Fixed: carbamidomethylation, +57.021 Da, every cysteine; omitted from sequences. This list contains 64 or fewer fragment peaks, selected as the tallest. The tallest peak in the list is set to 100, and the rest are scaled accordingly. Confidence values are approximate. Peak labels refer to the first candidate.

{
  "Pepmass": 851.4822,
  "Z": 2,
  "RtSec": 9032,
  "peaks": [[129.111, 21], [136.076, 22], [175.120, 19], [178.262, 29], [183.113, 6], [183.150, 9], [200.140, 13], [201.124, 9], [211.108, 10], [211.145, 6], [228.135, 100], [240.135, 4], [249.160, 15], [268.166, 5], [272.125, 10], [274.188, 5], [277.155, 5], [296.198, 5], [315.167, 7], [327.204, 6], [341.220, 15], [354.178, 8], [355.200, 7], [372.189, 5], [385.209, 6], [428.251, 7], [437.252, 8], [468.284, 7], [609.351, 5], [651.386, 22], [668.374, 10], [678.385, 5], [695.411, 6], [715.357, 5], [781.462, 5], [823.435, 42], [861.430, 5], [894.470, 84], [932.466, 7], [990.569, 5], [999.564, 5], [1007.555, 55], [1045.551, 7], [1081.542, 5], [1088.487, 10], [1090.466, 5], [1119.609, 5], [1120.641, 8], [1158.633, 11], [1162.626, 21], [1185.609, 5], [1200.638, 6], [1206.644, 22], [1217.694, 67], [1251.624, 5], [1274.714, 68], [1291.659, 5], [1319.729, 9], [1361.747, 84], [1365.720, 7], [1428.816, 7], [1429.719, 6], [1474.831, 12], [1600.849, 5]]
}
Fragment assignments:
- y1+, 175.120
- y2+, 274.188
- y3+, 437.252
- y5+, 651.386
- y7+, 823.435
- y8+, 894.470
- y9+, 1007.555
- y10+, 1120.641
- y11+, 1217.694
- y11++, 609.351
- y12+, 1274.714
- y13+, 1361.747
- y14+, 1474.831
- b2+, 228.135
- b3+, 341.220
- b4+, 428.251
- b7+, 695.411
- b2-NH3+, 211.108
- b7-NH3+, 678.385
- a2+, 200.140
- int IS-H2O, 183.113
- int PI-CO, 183.150
- int IS, 201.124
- int PI, 211.145
- int IY-CO, 249.160
- int GPI, 268.166
- int IY, 277.155
- int NIS, 315.167
- int ISGP, 355.200
- int NISG, 372.189
- Imm-Y, 136.076
Top hit: INISGPIIAGDTIYVR
Confidence: confident
Mods: none
Chemical formula: C77H128N20O23
Monoisotopic mass: 1700.9461 Da
Precursor mass error: +2.2 ppm
Cleavages seen: 12 of 15
Residues the ladder does not order: I1-N2, G10-D11, T12-I13

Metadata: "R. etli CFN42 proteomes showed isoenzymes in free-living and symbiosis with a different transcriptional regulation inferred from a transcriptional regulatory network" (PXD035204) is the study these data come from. Sample origin: Rhizobium etli CFN 42. Experimental condition: strain: CFN42; material: free-living cells; setting: free-living culture; time: 6 h growth; medium: minimal medium with ammonium chloride and succinate. Cleaved with trypsin. Fragmentation: HCD; instrument: LTQ.